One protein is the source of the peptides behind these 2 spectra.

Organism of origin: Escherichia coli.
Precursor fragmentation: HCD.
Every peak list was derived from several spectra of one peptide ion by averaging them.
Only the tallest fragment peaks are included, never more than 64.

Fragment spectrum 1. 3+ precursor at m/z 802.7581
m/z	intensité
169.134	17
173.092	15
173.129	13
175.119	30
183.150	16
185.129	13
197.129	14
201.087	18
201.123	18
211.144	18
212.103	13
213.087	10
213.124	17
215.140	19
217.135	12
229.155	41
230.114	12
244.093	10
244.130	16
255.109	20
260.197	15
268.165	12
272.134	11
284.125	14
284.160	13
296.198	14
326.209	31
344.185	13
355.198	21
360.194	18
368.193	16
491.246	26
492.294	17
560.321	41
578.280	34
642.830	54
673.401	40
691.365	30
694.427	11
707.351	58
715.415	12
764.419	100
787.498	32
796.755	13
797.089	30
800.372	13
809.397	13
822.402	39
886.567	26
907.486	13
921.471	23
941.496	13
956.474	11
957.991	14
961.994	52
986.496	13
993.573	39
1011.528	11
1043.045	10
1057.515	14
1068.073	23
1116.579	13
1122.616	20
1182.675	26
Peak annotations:
* 175.12 = y1
* 255.11 = b2-NH3
* 272.13 = b2
* 368.19 = b3-NH3
* 492.29 = y4
* 642.83 = y11^2
* 694.43 = b6
* 707.35 = y12^2
* 764.42 = y20^3
* 796.76 = prec-H2O^3
* 797.09 = prec-NH3^3
* 809.40 = y7
* 956.47 = y8
* 957.99 = b17^2
* 961.99 = y17^2
* 986.50 = b18^2
* 993.57 = b9
* 1011.53 = y18^2
* 1043.05 = b19^2
* 1057.52 = y9
* 1068.07 = y19^2
* 1116.58 = b20^2
* 1122.62 = b10
Sequence: DRLVPIIADEARTFGMEGLFR
P(correct): 99%

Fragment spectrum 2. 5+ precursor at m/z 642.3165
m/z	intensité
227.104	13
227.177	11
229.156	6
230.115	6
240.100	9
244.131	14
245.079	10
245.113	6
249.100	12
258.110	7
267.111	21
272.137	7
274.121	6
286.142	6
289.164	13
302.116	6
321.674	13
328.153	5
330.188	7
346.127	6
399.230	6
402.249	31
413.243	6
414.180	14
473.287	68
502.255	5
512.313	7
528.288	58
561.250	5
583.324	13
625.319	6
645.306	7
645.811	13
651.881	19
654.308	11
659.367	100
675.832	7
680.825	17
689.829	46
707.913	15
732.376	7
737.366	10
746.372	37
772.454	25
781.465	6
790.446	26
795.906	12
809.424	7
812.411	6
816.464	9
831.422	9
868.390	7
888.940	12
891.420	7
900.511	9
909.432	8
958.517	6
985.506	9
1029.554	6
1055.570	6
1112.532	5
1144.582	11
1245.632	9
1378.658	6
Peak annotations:
* 227.10 = internal-PE
* 230.12 = internal-EQ-CO
* 240.10 = internal-EQ-H2O
* 244.13 = internal-TAA
* 245.08 = internal-DE
* 249.10 = b2-H2O
* 258.11 = internal-EQ
* 267.11 = b2
* 272.14 = y2-NH3
* 274.12 = internal-DW-CO
* 286.14 = internal-VAD
* 289.16 = y2
* 302.12 = internal-DW
* 321.67 = y5-NH3^2
* 328.15 = internal-PET
* 330.19 = y5^2
* 346.13 = internal-TDE
* 399.23 = internal-LVAD
* 402.25 = y3
* 414.18 = b3
* 473.29 = y4
* 561.25 = b4
* 645.31 = b11-H2O^2
* 654.31 = b11^2
* 659.37 = y5
* 680.83 = b12-H2O^2
* 689.83 = b12^2
* 737.37 = b13-H2O^2
* 746.37 = b6
* 772.45 = y6
* 795.91 = b14^2
* 831.42 = b15^2
* 888.94 = b16^2
* 891.42 = b7-H2O
* 900.51 = y7
* 909.43 = b7
* 1029.55 = y8
* 1144.58 = y9
* 1245.63 = y10
* 1378.66 = b12
Sequence: EHFFGKYPETAALVADWTDEQIWALNR
P(correct): 99%

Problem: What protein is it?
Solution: Pyruvate dehydrogenase E1 component (aceE, P0AFG8).

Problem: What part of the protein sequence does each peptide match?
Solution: EHFFGKYPETAALVADWTDEQIWALNR (336-362), DRLVPIIADEARTFGMEGLFR (514-534).

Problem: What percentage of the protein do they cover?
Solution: Out of 887 residues, 48; that is 5%.